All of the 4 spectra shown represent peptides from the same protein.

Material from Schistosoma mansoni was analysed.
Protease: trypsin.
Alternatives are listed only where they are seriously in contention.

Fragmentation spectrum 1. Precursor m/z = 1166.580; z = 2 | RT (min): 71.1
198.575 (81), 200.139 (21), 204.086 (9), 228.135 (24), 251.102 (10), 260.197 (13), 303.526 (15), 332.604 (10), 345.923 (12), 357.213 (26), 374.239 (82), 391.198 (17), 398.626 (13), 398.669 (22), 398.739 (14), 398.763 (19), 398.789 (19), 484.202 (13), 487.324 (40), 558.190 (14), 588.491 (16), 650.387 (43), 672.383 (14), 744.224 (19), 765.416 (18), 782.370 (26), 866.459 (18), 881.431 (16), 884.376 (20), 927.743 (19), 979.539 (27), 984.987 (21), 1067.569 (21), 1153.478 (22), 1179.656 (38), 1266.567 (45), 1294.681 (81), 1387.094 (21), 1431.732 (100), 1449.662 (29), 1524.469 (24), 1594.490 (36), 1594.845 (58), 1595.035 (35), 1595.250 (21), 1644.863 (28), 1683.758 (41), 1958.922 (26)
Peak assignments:
260.20: y2
374.24: y3
487.32: y4
650.39: y5
765.42: y6
866.46: y7
979.54: y8
1179.66: y10
1294.68: y11
1431.73: y12
1644.86: y14
1153.48: b10
1266.57: b11
1958.92: b17
357.21: y3-NH3
884.38: b8-NH3
1449.66: b13-NH3
200.14: int. LN-CO
228.14: int. LN
391.20: int. YIN
Peptide candidates:
* WSADDLNVHDLSLTDYINIK - secure, 99%

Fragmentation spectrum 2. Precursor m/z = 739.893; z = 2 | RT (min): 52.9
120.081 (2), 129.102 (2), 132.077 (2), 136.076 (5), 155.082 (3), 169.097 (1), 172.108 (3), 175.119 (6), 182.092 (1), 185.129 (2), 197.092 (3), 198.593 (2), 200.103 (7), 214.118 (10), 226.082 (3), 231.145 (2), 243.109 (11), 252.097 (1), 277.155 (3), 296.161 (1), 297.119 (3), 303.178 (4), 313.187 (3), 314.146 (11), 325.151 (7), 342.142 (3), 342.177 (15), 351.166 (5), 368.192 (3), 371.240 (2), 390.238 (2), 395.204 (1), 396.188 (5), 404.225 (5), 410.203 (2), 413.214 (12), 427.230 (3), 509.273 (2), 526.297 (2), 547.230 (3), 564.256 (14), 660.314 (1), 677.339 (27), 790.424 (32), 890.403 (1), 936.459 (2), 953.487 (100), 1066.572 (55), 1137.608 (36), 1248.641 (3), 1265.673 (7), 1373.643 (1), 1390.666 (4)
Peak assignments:
175.12: y1
303.18: y3
404.23: y4
564.26: y5
677.34: y6
790.42: y7
953.49: y8
1066.57: y9
1137.61: y10
1265.67: y11
214.12: b2
342.18: b3
413.21: b4
526.30: b5
547.23: y5-NH3
660.31: y6-NH3
936.46: y8-NH3
1248.64: y11-NH3
197.09: b2-NH3
325.15: b3-NH3
395.20: b4-H2O
396.19: b4-NH3
509.27: b5-NH3
172.11: int. QA-CO
185.13: int. AI
200.10: int. QA
243.11: int. NQ
277.16: int. IY
313.19: int. QAI
314.15: int. NQA
390.24: int. IYL
427.23: int. NQAI
136.08: immonium Y
Peptide candidates:
* VNQAIYLLC[Carbamidomethyl]TGAR - secure, 99%

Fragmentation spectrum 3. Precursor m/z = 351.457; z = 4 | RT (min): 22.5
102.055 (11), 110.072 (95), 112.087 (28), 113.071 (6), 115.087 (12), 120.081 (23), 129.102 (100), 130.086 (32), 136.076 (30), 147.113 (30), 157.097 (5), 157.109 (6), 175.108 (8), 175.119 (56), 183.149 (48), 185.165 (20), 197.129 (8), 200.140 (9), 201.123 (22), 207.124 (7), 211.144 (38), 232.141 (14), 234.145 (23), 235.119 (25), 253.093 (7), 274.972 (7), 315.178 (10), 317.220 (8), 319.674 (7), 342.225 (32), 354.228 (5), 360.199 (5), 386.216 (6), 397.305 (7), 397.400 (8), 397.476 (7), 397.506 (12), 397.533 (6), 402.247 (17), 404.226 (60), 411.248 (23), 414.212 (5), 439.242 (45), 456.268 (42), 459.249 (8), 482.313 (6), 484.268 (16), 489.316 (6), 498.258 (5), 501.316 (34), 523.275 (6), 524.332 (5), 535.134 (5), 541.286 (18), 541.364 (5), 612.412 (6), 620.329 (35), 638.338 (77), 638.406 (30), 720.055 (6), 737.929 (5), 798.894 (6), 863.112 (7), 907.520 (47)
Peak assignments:
175.12: y1
232.14: y2
404.23: y4
541.29: y5
638.34: y6
319.67: y6^2
342.23: b3
456.27: b4
157.11: y1-H2O
386.22: y4-H2O
523.28: y5-H2O
620.33: y6-H2O
360.20: y7-H2O^2
439.24: b4-NH3
110.07: immonium H
112.09: immonium R-NH3
Peptide candidates:
* RKGNPIVPHTAGR - secure, 99%

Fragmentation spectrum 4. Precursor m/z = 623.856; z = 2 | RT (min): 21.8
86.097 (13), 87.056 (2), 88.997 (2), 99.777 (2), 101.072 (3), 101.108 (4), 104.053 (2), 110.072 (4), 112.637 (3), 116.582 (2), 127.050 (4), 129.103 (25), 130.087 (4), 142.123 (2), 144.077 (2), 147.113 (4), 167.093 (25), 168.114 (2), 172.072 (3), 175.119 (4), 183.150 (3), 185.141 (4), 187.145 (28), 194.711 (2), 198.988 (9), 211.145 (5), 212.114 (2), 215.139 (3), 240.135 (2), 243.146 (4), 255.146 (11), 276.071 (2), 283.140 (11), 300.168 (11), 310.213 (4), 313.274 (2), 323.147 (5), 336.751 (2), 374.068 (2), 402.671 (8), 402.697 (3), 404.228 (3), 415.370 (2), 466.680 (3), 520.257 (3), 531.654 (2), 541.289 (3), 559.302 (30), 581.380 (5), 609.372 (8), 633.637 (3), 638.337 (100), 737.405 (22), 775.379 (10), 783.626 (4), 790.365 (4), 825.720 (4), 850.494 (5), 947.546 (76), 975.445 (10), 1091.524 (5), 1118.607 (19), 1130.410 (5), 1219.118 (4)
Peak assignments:
175.12: y1
404.23: y4
541.29: y5
638.34: y6
737.41: y7
850.49: y8
947.55: y9
1118.61: y11
300.17: b3
609.37: b6
168.11: b2-H2O
283.14: b3-NH3
101.11: a1
581.38: a6
144.08: int. GN-CO
172.07: int. GN
183.15: int. PI-CO
211.15: int. PI
310.21: int. PIV
86.10: immonium L/I
87.06: immonium N
110.07: immonium H
Peptide candidates:
* KGNPIVPHTAGR - secure, 99%

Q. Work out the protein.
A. Putative 40s ribosomal protein S5 (G4V605).

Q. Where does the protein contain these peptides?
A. WSADDLNVHDLSLTDYINIK (13-32), RKGNPIVPHTAGR (33-45), KGNPIVPHTAGR (34-45), VNQAIYLLCTGAR (137-149).

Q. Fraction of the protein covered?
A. Sequence coverage: 46/194 residues, 24%.